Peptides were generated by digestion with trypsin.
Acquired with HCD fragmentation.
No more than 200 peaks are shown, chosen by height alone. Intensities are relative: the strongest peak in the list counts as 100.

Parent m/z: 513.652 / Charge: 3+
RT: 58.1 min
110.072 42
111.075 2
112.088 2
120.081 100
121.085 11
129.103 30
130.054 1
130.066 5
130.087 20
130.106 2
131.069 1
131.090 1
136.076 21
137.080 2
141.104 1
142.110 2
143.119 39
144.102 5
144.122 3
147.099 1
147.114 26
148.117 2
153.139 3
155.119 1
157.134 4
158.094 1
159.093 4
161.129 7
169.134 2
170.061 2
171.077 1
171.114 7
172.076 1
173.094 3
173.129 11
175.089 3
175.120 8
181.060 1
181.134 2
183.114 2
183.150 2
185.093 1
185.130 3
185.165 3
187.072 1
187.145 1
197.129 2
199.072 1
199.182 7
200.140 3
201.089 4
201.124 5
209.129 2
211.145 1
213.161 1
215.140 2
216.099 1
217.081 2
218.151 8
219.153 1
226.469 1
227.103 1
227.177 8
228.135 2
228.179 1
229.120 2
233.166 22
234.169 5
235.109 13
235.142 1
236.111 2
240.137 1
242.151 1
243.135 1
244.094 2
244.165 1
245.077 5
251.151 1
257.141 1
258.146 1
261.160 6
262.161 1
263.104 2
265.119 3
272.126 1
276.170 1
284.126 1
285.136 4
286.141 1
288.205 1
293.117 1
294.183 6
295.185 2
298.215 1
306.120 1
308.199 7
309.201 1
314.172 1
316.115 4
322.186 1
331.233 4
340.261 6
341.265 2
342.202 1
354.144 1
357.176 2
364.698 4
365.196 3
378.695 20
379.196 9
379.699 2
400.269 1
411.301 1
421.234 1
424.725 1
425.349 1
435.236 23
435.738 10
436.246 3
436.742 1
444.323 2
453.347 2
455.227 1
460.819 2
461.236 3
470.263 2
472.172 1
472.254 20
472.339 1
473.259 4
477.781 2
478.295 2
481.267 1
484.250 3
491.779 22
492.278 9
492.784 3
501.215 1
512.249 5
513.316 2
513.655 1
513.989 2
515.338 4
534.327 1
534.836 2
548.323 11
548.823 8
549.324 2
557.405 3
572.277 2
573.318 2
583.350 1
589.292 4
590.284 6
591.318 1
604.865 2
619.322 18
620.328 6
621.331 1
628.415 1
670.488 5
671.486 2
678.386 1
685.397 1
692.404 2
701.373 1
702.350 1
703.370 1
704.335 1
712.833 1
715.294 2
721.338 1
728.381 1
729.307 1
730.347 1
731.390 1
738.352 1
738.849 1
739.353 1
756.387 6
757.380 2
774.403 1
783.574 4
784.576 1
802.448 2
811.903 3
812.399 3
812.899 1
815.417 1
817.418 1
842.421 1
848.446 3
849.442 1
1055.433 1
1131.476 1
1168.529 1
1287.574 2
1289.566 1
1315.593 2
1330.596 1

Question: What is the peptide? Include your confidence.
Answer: RISDFHLLLLLAK - near certain

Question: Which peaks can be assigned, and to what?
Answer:
mz,ion
110.07,imm H
111.08,imm H M+1
112.09,imm R-NH3
120.08,imm F
121.09,imm F M+1
129.10,y(1)-H2O
130.09,y(1)-NH3
131.09,y(1)-NH3 M+1
147.11,y(1)
148.12,y(1) M+1
157.13,internal LA-CO
185.13,internal LA
199.18,internal LL-CO
200.14,y(2)-H2O
201.12,y(2)-NH3
218.15,y(2)
219.15,y(2) M+1
227.18,internal LL
228.18,internal LL M+1
235.11,internal DF-CO
236.11,internal DF-CO M+1
251.15,internal HL
257.14,internal FH-CO
263.10,internal DF
285.14,internal FH
286.14,internal FH M+1
298.22,internal LLA
331.23,y(3)
340.26,internal LLL
341.27,internal LLL M+1
378.70,b(6)^2
379.20,b(6)^2 M+1
379.70,b(6)^2 M+2
411.30,internal LLLA
435.24,b(7)^2
435.74,b(7)^2 M+1
444.32,y(4)
453.35,internal LLLL
455.23,b(4)-NH3
460.82,y(8)^2
472.25,b(4)
473.26,b(4) M+1
491.78,b(8)^2
492.28,b(8)^2 M+1
492.78,b(8)^2 M+2
513.66,p^3
513.99,p^3 M+1
548.32,b(9)^2
548.82,b(9)^2 M+1
549.32,b(9)^2 M+2
557.41,y(5)
583.35,y(10)-NH3^2
604.87,b(10)^2
619.32,b(5)
620.33,b(5) M+1
621.33,b(5) M+2
670.49,y(6)
671.49,y(6) M+1
756.39,b(6)
783.57,y(7)
784.58,y(7) M+1

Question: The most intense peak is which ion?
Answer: That's imm F at m/z 120.081, in other words the immonium ion of phenylalanine.